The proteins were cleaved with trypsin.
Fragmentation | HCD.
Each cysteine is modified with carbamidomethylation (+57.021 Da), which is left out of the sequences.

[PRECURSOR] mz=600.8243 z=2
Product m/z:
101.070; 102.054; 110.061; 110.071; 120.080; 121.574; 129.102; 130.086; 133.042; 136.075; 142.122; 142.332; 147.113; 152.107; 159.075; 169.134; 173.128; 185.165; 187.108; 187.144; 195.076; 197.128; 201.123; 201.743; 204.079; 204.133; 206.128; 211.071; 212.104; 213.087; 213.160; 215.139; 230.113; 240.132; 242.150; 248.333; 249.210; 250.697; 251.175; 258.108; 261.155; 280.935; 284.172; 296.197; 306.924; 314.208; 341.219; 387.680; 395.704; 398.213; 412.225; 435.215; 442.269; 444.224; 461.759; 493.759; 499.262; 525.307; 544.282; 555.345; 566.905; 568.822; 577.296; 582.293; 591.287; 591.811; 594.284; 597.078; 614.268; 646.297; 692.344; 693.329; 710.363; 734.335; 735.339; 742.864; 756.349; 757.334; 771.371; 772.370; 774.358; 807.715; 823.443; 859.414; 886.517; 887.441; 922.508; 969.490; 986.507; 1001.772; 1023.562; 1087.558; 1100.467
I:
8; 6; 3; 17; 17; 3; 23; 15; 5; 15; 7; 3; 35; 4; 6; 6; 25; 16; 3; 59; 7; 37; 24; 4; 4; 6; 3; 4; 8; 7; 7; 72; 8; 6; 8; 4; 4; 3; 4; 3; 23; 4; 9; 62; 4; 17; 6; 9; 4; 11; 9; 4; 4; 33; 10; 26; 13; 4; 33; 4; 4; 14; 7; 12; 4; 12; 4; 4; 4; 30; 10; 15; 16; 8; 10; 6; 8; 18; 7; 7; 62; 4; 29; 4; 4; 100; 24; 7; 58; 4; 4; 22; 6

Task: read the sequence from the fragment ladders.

The precursor is at m/z 600.8243, its charge is 2+, and its neutral mass is 1199.634 Da.

y series, reading in from the C-terminus, initial value water plus a proton (19.018):
y1 147.113: +128.095 = K
y2 261.155: +114.042 = N
y3 398.213: +137.058 = H
y4 499.262: +101.049 = T
y5 646.297: +147.035 = M(+15.99)
y6 774.358: +128.061 = Q
y7 887.441: +113.083 = L/I
y8 986.507: +99.066 = V
y9 1087.558: +101.051 = T
From the end of the y ladder to the whole peptide (MH+): 113.08 = L/I

b series (read from the N-terminus; start 1.007, a proton):
b2 215.139: +214.132 = a gap, perhaps L/I + T
b3 314.208: +99.069 = V
b5 555.345: +241.137 = a gap, perhaps L/I + Q

With a calculated mass of 1199.633 Da, LTVLQM(+15.99)THNK is the matched peptide. The steps do not tell L from I, so the letters chosen there are not shown by the ladders.

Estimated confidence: confident, 99%
What each peak is:
immonium Q: 101.070
immonium H: 110.071
y1-H2O: 129.102
y1-NH3: 130.086
y1: 147.113
int. TV-CO: 173.128
int. VL-CO: 185.165
a2: 187.144
b2-H2O: 197.128
int. TV: 201.123
int. VL: 213.160
b2: 215.139
int. LQ: 242.150
y2: 261.155
b3-H2O: 296.197
b3: 314.208
int. VLQ: 341.219
y6^2: 387.680
y3: 398.213
y7-CH4SO^2: 412.225
y7-H2O^2: 435.215
int. TVLQ: 442.269
y7^2: 444.224
y8-CH4SO^2: 461.759
y8^2: 493.759
y4: 499.262
y9^2: 544.282
b5: 555.345
precursor-CH4SO^2: 568.822
y5: 646.297
y6-H2O: 756.349
y6-NH3: 757.334
y6: 774.358
y7-CH4SO: 823.443
y7: 887.441
y8-CH4SO: 922.508
y8-NH3: 969.490
y8: 986.507
y9-CH4SO: 1023.562
y9: 1087.558